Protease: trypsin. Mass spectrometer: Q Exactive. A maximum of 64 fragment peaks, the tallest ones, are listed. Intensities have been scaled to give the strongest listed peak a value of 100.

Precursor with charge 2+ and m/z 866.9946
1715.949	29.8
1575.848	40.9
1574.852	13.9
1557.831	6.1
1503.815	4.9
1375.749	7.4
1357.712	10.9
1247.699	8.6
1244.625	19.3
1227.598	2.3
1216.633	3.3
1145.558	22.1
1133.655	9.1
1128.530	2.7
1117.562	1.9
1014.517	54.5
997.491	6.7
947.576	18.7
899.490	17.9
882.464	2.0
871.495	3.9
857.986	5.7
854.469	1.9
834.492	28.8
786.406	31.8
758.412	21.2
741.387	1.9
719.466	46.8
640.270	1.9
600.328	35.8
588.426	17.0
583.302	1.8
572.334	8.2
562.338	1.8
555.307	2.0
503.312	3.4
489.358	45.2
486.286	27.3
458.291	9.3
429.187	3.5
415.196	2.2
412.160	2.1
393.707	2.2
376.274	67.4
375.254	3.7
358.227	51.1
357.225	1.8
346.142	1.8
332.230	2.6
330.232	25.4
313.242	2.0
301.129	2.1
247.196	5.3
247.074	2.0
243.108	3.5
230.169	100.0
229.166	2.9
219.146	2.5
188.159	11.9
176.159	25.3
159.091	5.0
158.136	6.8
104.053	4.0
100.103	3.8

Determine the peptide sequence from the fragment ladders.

Precursor m/z 866.9946 at 2+ works out to 1731.975 Da neutral mass.

y series, C-terminal residue first, counted from water plus a proton (19.018):
y1 376.274: +357.256 = K(+229.16)
y2 489.358: +113.084 = L/I
y3 588.426: +99.068 = V
y4 719.466: +131.040 = M
y5 834.492: +115.026 = D
y6 947.576: +113.084 = L/I
y7 1133.655: +186.079 = W
y8 1247.699: +114.044 = N
y9 1375.749: +128.050 = Q
The gap from the last y ion to the whole peptide (MH+) is 357.23, which corresponds to Q with the terminal +229.16

The b ions, taken from the N-terminus, build up from a proton (1.007):
b1 358.227: +357.220 = Q with the terminal +229.16
b2 486.286: +128.059 = Q
b3 600.328: +114.042 = N
b4 786.406: +186.078 = W
b5 899.490: +113.084 = L/I
b6 1014.517: +115.027 = D
b7 1145.558: +131.041 = M
b8 1244.625: +99.067 = V
b9 1357.712: +113.087 = L/I
Going from the last b ion to the whole peptide (MH+ minus water): 357.26 = K(+229.16)

The peptide that matches is (tmt)-QQNWIDMVLK(tmt), with a calculated mass of 1731.975 Da. Note that the steps do not separate L from I.

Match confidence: secure, 99%
Annotated peaks: 230.17 [tag ion], 376.27 [y1+], 1014.52 [b6+], 358.23 [b1+], 719.47 [y4+], 489.36 [y2+], 600.33 [b3+], 786.41 [b4+], 834.49 [y5+], 486.29 [b2+], 330.23 [a1+], 1145.56 [b7+], 758.41 [a4+], 1244.63 [b8+], 947.58 [y6+], 899.49 [b5+], 588.43 [y3+], 1357.71 [b9+], 458.29 [a2+], 1133.66 [y7+], 1247.70 [y8+], 572.33 [a3+], 1375.75 [y9+], 997.49 [b6-NH3+], 857.99 [precursor-H2O++], 159.09 [imm(W)], 104.05 [imm(M)], 871.50 [a5+], 243.11 [internal QN], 429.19 [internal QNW], 1216.63 [a8+], 1128.53 [b7-NH3+], 1227.60 [b8-NH3+], 415.20 [internal WID], 301.13 [internal NW], 882.46 [b5-NH3+], 247.07 [internal DM], 1117.56 [a7+], 583.30 [b3-NH3+], 346.14 [internal DMV]